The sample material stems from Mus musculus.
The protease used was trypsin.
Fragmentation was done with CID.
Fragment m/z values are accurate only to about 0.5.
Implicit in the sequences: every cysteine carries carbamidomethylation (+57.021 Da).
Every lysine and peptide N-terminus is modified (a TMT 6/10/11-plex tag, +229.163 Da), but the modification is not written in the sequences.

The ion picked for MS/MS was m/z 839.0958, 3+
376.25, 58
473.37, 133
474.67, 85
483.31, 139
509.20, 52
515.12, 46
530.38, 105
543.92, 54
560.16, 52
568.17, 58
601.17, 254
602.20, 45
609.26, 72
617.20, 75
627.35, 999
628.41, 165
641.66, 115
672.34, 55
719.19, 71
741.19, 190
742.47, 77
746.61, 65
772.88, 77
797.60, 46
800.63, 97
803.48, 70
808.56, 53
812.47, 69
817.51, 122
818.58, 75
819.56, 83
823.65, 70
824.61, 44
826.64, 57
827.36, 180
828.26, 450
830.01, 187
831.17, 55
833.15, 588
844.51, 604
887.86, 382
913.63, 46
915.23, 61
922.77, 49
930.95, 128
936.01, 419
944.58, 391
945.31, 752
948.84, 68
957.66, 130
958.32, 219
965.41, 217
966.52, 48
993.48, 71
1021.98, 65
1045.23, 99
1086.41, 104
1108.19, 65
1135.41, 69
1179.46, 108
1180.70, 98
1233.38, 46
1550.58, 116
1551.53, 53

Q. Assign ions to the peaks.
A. 376.25: y1; 473.37: y2; 530.38: y3; 627.35: y4; 741.19: y5; 828.26: y6; 965.41: y7; 483.31: y7++; 1135.41: y9; 641.66: y10++; 800.63: y14++; 958.32: y18++; 1108.19: y22++; 601.17: b5; 672.34: b6; 915.23: b9; 1086.41: b12; 543.92: b12++; 1233.38: b13; 617.20: b13++; 719.19: b15++; 1550.58: b16; 844.51: b17++; 887.86: b18++; 945.31: b19++; 993.48: b20++; 1021.98: b21++; 948.84: y18-H2O++; 936.01: b19-H2O++; 827.36: y15-H2O++ or b8-NH3; 833.15: precursor-H2O+++; 602.20: b5 isotope; 628.41: y4 isotope; 966.52: y7 isotope; 1551.53: b16 isotope

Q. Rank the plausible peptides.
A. AGAGDAGDAGGGFFGLHSNPGPK
Conf.: secure, 99%

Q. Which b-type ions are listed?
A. b5, b6, b9, b12, b13, b15, b16, b17, b18, b19, b20 and b21.